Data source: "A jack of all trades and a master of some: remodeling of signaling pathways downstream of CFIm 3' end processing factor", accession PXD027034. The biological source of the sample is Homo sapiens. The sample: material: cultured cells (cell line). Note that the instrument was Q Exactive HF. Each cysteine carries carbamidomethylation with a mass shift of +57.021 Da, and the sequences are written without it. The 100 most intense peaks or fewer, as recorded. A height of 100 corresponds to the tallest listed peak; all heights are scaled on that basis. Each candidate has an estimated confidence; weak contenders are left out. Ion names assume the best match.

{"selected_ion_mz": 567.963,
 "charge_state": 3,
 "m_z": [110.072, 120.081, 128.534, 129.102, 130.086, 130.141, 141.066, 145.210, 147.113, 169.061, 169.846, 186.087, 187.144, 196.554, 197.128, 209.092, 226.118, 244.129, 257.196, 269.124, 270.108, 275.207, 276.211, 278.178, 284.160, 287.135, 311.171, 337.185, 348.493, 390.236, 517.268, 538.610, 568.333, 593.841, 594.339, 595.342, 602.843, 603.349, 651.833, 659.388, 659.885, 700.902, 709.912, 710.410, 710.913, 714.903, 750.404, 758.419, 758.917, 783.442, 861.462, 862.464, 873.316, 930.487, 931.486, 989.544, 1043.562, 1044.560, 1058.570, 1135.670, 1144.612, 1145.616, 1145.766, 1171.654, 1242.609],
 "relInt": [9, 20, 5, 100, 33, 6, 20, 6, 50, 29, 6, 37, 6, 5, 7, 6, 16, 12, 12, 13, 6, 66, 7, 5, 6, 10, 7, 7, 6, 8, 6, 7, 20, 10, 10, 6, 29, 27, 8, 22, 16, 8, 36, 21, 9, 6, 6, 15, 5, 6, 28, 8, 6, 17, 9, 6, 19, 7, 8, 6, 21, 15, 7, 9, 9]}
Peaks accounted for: 120.081 (imm F); 129.102 (y1-H2O); 130.086 (y1-NH3); 147.113 (y1); 169.061 (b2-NH3); 186.087 (b2); 197.128 (int. PV); 244.129 (int. DK); 257.196 (y2-H2O); 269.124 (b3-H2O); 270.108 (b3-NH3); 275.207 (y2); 276.211 (y2 isotope); 287.135 (b3); 390.236 (y3); 602.843 (y10-H3PO4^2); 603.349 (y10-H3PO4^2 isotope); 651.833 (y10^2); 659.388 (y11-H3PO4^2); 659.885 (y11-H3PO4^2 isotope); 709.912 (y12-H3PO4^2); 710.410 (y12-H3PO4^2 isotope); 710.913 (y12-H3PO4^2 2nd isotope); 783.442 (y6); 1135.670 (y9)
Sequence: ANTLS(+79.97)PVRFFVDKK, near certain
Modified residues: phosphorylation on S5
Backbone bonds with an ion: 8 of 13
Protein: Inactive tyrosine-protein kinase PEAK1 (PEAK1, Q9H792)
Residues: 277-290
Order taken from the database: A1-N2, P6-R8, F9-V11